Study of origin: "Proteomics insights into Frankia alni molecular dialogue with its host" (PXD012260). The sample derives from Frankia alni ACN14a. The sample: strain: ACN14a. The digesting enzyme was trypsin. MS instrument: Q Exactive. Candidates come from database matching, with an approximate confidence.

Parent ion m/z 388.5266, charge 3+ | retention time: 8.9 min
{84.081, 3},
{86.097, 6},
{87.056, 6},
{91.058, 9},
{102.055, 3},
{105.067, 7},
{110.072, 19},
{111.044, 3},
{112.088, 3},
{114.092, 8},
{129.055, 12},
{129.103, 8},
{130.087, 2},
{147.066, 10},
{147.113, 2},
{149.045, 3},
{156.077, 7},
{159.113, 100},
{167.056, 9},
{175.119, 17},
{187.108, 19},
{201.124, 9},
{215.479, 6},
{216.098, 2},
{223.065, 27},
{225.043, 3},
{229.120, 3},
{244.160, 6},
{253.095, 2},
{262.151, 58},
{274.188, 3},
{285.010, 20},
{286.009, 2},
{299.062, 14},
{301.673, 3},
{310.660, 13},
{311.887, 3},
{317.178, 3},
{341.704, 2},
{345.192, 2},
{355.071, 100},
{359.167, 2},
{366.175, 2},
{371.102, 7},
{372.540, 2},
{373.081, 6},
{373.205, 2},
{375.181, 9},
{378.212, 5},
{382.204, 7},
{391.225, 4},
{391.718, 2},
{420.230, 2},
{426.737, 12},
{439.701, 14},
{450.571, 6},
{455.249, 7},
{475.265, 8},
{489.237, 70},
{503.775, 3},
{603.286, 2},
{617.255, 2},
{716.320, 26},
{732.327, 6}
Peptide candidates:
  SVVEESRDSR (prob. 0.99)
Monoisotopic mass: 1162.5578 Da | Matched intensity: 44% | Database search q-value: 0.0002 | Protein's organism: Frankia alni | Precursor neutral mass: 1162.558 Da
Ions assigned: 175.119 is y1, 262.151 is y2, 310.660 is y5++, 375.181 is y6++, 439.701 is y7++, 489.237 is y8++, 187.108 is b2, 359.167 is y3-H2O, 603.286 is y5-NH3, 732.327 is y6-NH3, 366.175 is y6-H2O++, 159.113 is a2, 201.124 is VE-CO internal, 229.120 is VE internal, 102.055 is E immonium, 112.088 is R-NH3 immonium